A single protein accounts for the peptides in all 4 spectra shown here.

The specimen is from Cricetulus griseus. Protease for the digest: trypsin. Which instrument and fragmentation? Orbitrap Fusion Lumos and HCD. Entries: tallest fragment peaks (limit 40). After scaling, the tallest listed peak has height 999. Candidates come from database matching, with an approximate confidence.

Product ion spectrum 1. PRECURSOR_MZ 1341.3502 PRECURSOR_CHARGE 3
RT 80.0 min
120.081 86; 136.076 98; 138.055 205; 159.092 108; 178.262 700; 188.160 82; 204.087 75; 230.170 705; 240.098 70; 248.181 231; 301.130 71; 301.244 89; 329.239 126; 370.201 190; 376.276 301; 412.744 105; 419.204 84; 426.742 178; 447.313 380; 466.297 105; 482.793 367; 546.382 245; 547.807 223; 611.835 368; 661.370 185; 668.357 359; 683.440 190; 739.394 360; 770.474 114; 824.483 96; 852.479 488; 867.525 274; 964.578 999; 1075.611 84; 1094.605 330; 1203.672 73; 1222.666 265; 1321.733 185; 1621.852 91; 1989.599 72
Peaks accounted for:
376.276	y1+
447.313	y2+
546.382	y3+
683.440	y4+
770.474	y5+
867.525	y6+
964.578	y7+
482.793	y7++
329.239	b1+
466.297	b2+
668.357	b4+
739.394	b5+
370.201	b5++
852.479	b6+
426.742	b6++
1094.605	b8+
547.807	b8++
1222.666	b9+
611.835	b9++
1321.733	b10+
661.370	b10++
1621.852	b12+
1075.611	y8-NH3+
1203.672	y9-NH3+
301.244	a1+
824.483	a6+
301.130	int(WN)
419.204	int(PPSH)
120.081	imm(F)
159.092	imm(W)
230.170	tag ion
Assignment: [TMT6plex]-VHSDAILEQVWNIFSEASSSEQDQQPPSHVAK[TMT6plex]
Estimated confidence: confident

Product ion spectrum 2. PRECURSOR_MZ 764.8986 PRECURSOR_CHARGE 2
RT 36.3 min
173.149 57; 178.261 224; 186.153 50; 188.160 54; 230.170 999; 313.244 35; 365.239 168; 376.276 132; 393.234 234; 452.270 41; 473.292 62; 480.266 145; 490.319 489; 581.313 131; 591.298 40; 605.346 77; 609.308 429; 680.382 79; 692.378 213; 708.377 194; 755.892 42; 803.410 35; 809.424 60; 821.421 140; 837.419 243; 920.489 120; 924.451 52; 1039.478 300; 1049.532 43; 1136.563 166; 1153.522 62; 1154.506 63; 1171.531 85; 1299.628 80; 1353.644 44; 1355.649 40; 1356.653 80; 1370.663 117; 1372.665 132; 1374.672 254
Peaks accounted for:
376.276	y1+
490.319	y2+
605.346	y3+
692.378	y4+
821.421	y5+
920.489	y6+
1049.532	y7+
1136.563	y8+
393.234	b1+
480.266	b2+
609.308	b3+
708.377	b4+
837.419	b5+
924.451	b6+
1039.478	b7+
1153.522	b8+
473.292	y2-NH3+
803.410	y5-H2O+
591.298	b3-H2O+
365.239	a1+
452.270	a2+
581.313	a3+
680.382	a4+
809.424	a5+
755.892	parent-H2O++
230.170	tag ion
Assignment: [TMT6plex]-YSEVESDNK[TMT6plex]
Estimated confidence: confident

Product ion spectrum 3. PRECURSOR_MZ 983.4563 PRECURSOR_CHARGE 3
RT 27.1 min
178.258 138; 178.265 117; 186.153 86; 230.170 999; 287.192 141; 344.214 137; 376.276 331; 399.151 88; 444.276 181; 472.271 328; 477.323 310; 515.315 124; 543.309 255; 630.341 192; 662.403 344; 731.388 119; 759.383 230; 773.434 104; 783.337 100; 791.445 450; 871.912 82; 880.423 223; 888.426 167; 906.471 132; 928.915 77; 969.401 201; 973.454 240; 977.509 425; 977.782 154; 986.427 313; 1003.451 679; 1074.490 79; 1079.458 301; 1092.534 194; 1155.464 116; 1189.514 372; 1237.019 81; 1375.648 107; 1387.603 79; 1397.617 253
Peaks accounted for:
376.276	y1+
477.323	y2+
662.403	y4+
791.445	y5+
906.471	y6+
977.509	y7+
1092.534	y8+
1375.648	y11+
880.423	y15++
973.454	y17++
287.192	b1+
344.214	b2+
472.271	b3+
543.309	b4+
630.341	b5+
759.383	b6+
888.426	b7+
1003.451	b8+
1074.490	b9+
1189.514	b10+
928.915	b17++
986.427	b18++
1079.458	b20++
773.434	y5-H2O+
871.912	y15-NH3++
444.276	a3+
515.315	a4+
731.388	a6+
977.782	parent-NH3+++
399.151	int(PGED)
230.170	tag ion
Assignment: [TMT6plex]-GGQASEEDADRNGGPGEDADEGQTK[TMT6plex]
Estimated confidence: confident

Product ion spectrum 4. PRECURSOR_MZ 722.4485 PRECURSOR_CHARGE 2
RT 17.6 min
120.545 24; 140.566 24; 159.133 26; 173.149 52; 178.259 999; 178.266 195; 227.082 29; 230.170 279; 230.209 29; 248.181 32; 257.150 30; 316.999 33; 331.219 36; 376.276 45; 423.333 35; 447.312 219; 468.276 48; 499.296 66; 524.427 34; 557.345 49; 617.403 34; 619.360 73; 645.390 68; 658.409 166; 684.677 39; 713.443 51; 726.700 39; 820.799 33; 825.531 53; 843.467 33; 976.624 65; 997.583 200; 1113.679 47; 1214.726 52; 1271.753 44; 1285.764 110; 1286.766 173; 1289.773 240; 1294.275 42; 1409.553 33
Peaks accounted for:
376.276	y1+
447.312	y2+
619.360	y4+
976.624	y5+
1113.679	y6+
557.345	y6++
331.219	b1+
468.276	b2+
825.531	b3+
997.583	b5+
499.296	b5++
713.443	parent-H2O++
230.170	tag ion
Assignment: [TMT6plex]-THK[TMT6plex]GDAK[TMT6plex]
Estimated confidence: confident

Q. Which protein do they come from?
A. Cell growth-regulating nucleolar protein (Lyar, G3GWE6).

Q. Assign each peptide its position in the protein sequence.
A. THKGDAK (67-73), VHSDAILEQVWNIFSEASSSEQDQQPPSHVAK (124-155), GGQASEEDADRNGGPGEDADEGQTK (243-267), YSEVESDNK (278-286).

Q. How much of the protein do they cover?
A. Out of 382 residues, 73; that is 19%.